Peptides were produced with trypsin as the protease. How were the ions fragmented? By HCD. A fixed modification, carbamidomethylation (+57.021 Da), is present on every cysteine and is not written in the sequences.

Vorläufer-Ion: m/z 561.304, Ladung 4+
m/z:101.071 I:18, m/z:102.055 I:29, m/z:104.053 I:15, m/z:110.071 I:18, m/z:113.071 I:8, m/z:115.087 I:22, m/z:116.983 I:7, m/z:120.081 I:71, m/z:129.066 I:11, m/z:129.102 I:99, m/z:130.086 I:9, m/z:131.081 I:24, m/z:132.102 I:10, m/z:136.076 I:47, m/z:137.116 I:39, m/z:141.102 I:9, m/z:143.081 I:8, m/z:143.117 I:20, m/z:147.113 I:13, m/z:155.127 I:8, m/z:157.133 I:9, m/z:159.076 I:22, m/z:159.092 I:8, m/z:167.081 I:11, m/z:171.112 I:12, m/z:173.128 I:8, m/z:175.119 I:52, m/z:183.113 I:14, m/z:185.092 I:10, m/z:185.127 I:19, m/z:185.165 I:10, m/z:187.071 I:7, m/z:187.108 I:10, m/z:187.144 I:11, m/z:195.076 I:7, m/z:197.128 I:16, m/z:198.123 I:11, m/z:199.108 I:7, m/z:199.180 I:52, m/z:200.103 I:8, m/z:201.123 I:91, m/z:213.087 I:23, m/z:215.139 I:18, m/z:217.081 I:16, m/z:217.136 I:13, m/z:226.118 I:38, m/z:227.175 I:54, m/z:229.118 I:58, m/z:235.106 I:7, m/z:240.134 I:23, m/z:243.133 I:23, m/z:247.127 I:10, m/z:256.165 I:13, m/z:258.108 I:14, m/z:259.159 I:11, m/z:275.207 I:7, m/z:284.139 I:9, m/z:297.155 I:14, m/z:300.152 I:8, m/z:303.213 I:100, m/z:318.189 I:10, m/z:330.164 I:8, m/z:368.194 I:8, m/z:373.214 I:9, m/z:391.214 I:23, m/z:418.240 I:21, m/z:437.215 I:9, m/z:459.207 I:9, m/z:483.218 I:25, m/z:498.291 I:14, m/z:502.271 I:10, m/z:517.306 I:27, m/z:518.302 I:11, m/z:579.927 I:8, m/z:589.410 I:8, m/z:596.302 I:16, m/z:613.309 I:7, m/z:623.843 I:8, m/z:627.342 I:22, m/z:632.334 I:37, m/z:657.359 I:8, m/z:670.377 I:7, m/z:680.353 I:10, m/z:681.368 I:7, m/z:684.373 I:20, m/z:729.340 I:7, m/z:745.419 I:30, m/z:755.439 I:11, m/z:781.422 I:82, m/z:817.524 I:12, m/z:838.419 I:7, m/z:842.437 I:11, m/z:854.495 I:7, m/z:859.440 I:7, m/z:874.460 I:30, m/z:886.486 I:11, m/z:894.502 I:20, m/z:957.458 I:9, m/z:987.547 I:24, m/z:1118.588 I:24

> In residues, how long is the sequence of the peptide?
Length: 20 residues.

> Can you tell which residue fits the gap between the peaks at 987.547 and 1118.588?
The residue mass of methionine (M) is 131.040, which matches the gap of 131.041.

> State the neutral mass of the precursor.
Multiplying (m/z − 1.00728) by 4 gives a neutral mass of 2241.187 Da.

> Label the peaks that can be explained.
175.119 is y1 +R; 303.213 is y2 +K; 418.240 is y3 +D; 517.306 is y4 +V; 259.159 is y4++; 632.334 is y5 +D; 745.419 is y6 +L; 373.214 is y6++; 874.460 is y7 +E; 987.547 is y8 +L; 1118.588 is y9 +M; 623.843 is y10++ +K; 159.076 is b2 +AS; 437.215 is b5-H2O; 131.081 is a2; 258.108 is int(AAD); 297.155 is int(PQA); 368.194 is int(PQAA); 483.218 is int(PQAAD); 502.271 is int(LEKM); 596.302 is int(PQAADL); 101.071 is imm(Q); 102.055 is imm(E); 104.053 is imm(M)

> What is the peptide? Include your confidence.
ASPQAADLLEKMLELDVDKR (0.99)